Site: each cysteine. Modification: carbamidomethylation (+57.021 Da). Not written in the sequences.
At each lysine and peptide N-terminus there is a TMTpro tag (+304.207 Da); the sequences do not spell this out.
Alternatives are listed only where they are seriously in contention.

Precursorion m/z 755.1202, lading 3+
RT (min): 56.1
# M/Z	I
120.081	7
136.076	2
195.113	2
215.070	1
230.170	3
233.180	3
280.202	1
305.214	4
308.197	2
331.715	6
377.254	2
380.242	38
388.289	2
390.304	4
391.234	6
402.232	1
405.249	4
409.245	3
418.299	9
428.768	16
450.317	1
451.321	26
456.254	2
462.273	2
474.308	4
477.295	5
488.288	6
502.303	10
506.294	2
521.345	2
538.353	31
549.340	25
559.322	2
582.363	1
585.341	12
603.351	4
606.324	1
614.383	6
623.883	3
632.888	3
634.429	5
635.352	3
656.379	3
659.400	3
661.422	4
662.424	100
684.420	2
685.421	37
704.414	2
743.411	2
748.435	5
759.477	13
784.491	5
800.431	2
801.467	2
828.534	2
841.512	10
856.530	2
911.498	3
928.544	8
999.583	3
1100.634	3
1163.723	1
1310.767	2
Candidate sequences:
1. LMLPPPPLTASGVFSK: 99%
Formula: C94[13C]14H177N19[15N]4O26S
Intensity explained: 68%
Cleavages seen: 14 of 15
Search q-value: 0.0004
Taxon: Homo sapiens
Neutral mass: 2262.339 Da
Order not fixed by the main ion series: P7-L8
What each peak is: 120.08 F immonium, 195.11 int(PP), 305.21 cleaved tag, 308.20 int(LPP), 390.30 a1, 405.25 int(LPPP), 409.25 int(PPLT), 418.30 b1, 451.32 y1, 502.30 int(PPPPL), 506.29 int(PPPLT), 521.35 a2, 538.35 y2, 549.34 b2, 603.35 int(PPPPLT), 634.43 a3, 662.42 b3, 685.42 y3, 704.41 y11++, 759.48 b4, 784.49 y4, 801.47 y13++, 828.53 a5, 841.51 y5, 856.53 b5, 928.54 y6, 999.58 y7, 1100.63 y8, 1163.72 b8, 1310.77 y10

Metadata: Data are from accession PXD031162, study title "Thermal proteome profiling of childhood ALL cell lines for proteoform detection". Biological source: Homo sapiens. Experimental condition: material: cells; health: childhood B cell precursor acute lymphoblastic leukemia; extract: soluble protein after heat treatment; fraction: 56. Cleaved with trypsin. Measured on Q Exactive HF (HCD).